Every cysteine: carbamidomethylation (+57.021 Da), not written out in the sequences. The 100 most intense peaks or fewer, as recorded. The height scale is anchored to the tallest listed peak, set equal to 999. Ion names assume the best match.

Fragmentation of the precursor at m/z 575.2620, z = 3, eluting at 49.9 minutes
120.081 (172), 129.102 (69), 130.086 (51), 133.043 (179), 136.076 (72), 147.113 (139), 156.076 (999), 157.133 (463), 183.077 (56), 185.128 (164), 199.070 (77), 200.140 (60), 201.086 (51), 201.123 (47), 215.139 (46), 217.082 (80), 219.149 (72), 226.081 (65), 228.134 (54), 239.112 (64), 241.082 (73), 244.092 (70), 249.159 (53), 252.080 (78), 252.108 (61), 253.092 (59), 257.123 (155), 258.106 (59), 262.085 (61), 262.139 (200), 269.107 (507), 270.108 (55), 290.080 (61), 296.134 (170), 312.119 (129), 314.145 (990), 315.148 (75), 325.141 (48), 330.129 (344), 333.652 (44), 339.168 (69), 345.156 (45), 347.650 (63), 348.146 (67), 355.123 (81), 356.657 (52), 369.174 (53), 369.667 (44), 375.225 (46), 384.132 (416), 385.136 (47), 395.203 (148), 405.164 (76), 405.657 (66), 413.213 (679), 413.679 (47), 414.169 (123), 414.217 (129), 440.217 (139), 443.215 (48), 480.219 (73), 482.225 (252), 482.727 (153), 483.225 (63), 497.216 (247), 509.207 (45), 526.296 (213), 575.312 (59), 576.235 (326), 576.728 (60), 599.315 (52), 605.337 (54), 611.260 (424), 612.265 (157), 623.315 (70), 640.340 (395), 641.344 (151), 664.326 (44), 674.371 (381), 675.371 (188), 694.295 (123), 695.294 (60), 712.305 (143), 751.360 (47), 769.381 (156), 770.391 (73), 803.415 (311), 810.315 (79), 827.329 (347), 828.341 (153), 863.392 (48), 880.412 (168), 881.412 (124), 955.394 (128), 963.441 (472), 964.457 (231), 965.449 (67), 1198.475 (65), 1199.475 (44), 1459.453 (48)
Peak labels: 156.076 [y1 +H]; 257.123 [y2 +T]; 314.145 [y3 +G]; 413.213 [y4 +V]; 526.296 [y5 +L]; 640.340 [y6 +N]; 769.381 [y7 +E]; 269.107 [b2 +MH]; 384.132 [b3 +D]; 497.216 [b4 +L]; 611.260 [b5 +N]; 712.305 [b6 +T]; 356.657 [b6++]; 827.329 [b7 +D]; 414.169 [b7++]; 955.394 [b8 +Q]; 1198.475 [b10 +EN]; 239.112 [y2-H2O]; 296.134 [y3-H2O]; 395.203 [y4-H2O]; 623.315 [y6-NH3]; 880.412 [y8-NH3]; 440.217 [y8-H2O++]; 694.295 [b6-H2O]; 347.650 [b6-H2O++]; 348.146 [b6-NH3++]; 405.164 [b7-H2O++]; 405.657 [b7-NH3++]; 199.070 [internal TD-H2O]; 200.140 [internal LN-CO]; 217.082 [internal TD]; 228.134 [internal LN]; 244.092 [internal DQ]; 253.092 [internal HD]; 258.106 [internal QE]; 480.219 [internal HDLN]; 270.108 [b2 13C]; 315.148 [y3 13C]; 385.136 [b3 13C]; 414.217 [y4 13C]; 612.265 [b5 13C]; 641.344 [y6 13C]; 695.294 [b6-H2O 13C]; 770.391 [y7 13C]; 881.412 [y8-NH3 13C]; 1199.475 [b10 13C]
Peptide call: MHDLNTDQENLVGTH 0.99
Mods: none | Theoretical neutral mass: 1722.7631 Da | Bond coverage: 13 of 14 | Source protein: Mitotic checkpoint protein BUB3 (BUB3, O43684) | Location: 81-95 | Species: Homo sapiens | Neutral mass: 1722.764 Da

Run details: The sample was sourced from Homo sapiens. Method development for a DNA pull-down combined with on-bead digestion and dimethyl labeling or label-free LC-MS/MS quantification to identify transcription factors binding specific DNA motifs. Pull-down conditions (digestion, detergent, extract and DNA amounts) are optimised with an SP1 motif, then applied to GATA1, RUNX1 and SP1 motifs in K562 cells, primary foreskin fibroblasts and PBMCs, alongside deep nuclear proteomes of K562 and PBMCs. Recorded for this sample: strain: K562; treatment: none (nuclear proteome); extract: nuclear extract, FASP digest; method: label-free, SAX fractionation; fraction: SAX pH 6. Peptides were fragmented with HCD.